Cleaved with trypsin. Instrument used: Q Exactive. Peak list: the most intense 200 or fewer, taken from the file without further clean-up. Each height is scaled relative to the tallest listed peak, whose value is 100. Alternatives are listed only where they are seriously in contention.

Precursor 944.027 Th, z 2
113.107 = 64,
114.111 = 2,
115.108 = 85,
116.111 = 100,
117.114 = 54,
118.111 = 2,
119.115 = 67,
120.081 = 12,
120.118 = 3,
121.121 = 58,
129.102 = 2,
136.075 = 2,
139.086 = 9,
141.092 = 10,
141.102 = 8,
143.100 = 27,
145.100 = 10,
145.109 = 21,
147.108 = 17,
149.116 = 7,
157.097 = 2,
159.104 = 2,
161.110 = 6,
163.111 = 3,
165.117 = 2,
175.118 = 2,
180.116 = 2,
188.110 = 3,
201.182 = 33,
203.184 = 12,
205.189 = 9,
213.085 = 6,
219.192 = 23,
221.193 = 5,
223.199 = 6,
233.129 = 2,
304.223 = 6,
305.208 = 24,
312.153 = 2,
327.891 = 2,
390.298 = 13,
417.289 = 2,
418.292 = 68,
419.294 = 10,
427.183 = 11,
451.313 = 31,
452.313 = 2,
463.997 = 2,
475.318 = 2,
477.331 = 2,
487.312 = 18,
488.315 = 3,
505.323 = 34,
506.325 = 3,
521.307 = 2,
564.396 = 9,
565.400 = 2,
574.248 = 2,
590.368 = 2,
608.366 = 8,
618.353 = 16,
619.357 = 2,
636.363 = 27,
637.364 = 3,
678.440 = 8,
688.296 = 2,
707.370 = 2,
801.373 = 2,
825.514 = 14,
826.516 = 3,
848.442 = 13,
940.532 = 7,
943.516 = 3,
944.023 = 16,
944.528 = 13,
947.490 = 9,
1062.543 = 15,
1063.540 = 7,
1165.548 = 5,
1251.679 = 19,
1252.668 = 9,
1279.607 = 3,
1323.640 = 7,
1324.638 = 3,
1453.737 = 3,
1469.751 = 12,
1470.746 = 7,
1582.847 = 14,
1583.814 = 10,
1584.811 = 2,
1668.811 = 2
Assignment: [iTRAQ8plex]-ISMPDVDFNLK[iTRAQ8plex]
Probability correct: 0.99
Matched intensity: 72% | Bond coverage: 9 of 10 | Observed mass: 1886.039 Da
Annotated peaks: 113.107 reporter ion; 114.111 reporter ion; 115.108 reporter ion; 116.111 reporter ion; 117.114 reporter ion; 118.111 reporter ion; 119.115 reporter ion; 120.118 reporter ion; 121.121 reporter ion; 213.085 internal PD; 305.208 whole tag; 312.153 internal PDV; 390.298 a1; 418.292 b1; 419.294 b1 13C; 451.313 y1; 452.313 y1 13C; 477.331 a2; 487.312 b2-H2O; 488.315 b2-H2O 13C; 505.323 b2; 506.325 b2 13C; 564.396 y2; 565.400 y2 13C; 574.248 internal PDVDF; 608.366 a3; 618.353 b3-H2O; 619.357 b3-H2O 13C; 636.363 b3; 637.364 b3 13C; 678.440 y3; 825.514 y4; 826.516 y4 13C; 848.442 b5; 940.532 y5; 944.023 precursor²⁺; 944.528 precursor²⁺ 13C; 1062.543 b7; 1063.540 b7 13C; 1251.679 y8; 1323.640 b9; 1324.638 b9 13C; 1469.751 y10; 1470.746 y10 13C